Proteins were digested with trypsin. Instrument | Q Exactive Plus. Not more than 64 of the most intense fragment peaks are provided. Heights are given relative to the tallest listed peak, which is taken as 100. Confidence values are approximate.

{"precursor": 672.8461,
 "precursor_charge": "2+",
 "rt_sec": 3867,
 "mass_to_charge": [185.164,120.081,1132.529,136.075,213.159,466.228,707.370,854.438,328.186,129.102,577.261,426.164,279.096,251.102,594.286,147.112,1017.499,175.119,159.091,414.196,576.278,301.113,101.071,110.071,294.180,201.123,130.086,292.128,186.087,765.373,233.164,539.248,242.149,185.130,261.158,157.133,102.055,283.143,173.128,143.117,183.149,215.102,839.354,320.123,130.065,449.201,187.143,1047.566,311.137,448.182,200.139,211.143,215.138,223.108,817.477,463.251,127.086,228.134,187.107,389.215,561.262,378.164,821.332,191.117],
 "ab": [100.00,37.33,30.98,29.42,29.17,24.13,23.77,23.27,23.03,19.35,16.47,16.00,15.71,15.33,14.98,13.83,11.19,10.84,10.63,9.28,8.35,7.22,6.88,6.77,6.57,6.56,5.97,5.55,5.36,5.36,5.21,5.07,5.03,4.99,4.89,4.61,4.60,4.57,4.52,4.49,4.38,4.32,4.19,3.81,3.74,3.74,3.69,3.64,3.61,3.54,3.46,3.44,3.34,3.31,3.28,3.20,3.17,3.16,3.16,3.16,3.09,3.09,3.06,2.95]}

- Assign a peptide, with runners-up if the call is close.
  LVDYFLQD[Carbamidomethyl]FK (90%)

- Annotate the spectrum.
  185.164 = a2, 120.081 = F immonium, 1132.529 = y8, 136.075 = Y immonium, 213.159 = b2, 466.228 = y3, 707.370 = y5, 854.438 = y6, 328.186 = b3, 129.102 = y1-H2O, 577.261 = y4-NH3, 426.164 = int(DYF), 279.096 = int(DY), 251.102 = int(DY-CO), 594.286 = y4, 147.112 = y1, 1017.499 = y7, 414.196 = int(LQD[Carbamidomethyl]), 576.278 = y4-H2O, 301.113 = int(QD[Carbamidomethyl]), 101.071 = Q immonium, 294.180 = y2, 130.086 = y1-NH3, 292.128 = int(D[Carbamidomethyl]F-CO), 233.164 = int(FL-CO), 539.248 = int(DYFL), 242.149 = int(LQ), 261.158 = int(FL), 283.143 = int(YF-CO), 215.102 = int(VD), 320.123 = int(D[Carbamidomethyl]F), 449.201 = y3-NH3, 311.137 = int(YF), 448.182 = int(QD[Carbamidomethyl]F), 187.107 = int(VD-CO), 389.215 = int(FLQ), 561.262 = int(FLQD[Carbamidomethyl]), 378.164 = int(VDY)

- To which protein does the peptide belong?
  Protein heat shock protein Hsp70 (HSP70A, B7FQ84), residues 238 to 247.

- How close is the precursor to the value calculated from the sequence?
  Calculated m/z: 672.8454; error: +1.1 ppm.

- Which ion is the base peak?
  The peak at m/z 185.164 comes from a2, that is, the first 2 residues (LV), charge 1+, minus CO.